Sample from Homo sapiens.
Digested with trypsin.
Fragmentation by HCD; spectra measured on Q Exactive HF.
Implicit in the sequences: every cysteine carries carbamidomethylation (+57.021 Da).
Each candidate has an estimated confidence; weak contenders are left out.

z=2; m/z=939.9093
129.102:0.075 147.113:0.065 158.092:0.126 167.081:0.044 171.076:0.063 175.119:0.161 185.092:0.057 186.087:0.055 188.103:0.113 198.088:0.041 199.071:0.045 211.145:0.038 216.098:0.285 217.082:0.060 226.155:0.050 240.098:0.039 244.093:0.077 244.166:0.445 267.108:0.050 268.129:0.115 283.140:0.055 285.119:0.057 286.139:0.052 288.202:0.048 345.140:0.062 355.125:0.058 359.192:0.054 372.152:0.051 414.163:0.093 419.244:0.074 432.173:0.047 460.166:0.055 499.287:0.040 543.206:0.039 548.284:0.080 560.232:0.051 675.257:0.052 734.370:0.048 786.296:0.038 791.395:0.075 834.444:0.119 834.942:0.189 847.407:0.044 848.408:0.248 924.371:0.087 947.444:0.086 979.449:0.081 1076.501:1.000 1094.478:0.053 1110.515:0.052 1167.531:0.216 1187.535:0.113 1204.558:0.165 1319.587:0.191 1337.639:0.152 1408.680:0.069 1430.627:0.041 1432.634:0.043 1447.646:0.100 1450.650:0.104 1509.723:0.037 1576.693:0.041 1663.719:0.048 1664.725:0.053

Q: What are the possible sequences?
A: NTSEQDQPMGGWEMIR (99%)

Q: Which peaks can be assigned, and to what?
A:
y_1: 175.12
y_2: 288.20
y_3: 419.24
y_4: 548.28
y_5: 734.37
y_7: 848.41
y_8: 979.45
y_9: 1076.50
y_10: 1204.56
y_11: 1319.59
y_12: 1447.65
y_13: 1576.69
y_14: 1663.72
b_2: 216.10
b_4: 432.17
b_5: 560.23
b_6: 675.26
y_1-NH3: 158.09
y_10-NH3: 1187.54
y_12-NH3: 1430.63
b_2-H2O: 198.09
b_2-NH3: 199.07
b_3-H2O: 285.12
b_4-H2O: 414.16
b_5-NH3: 543.21
b_7-NH3: 786.30
a_2: 188.10
int SE: 217.08
int QD: 244.09
int SEQ: 345.14
int QDQ: 372.15
int SEQD: 460.17
y_14 iso1: 1664.73

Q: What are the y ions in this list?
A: y1, y2, y3, y4, y5, y7, y8, y9, y10, y11, y12, y13 and y14.

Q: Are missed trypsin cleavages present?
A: No site was missed.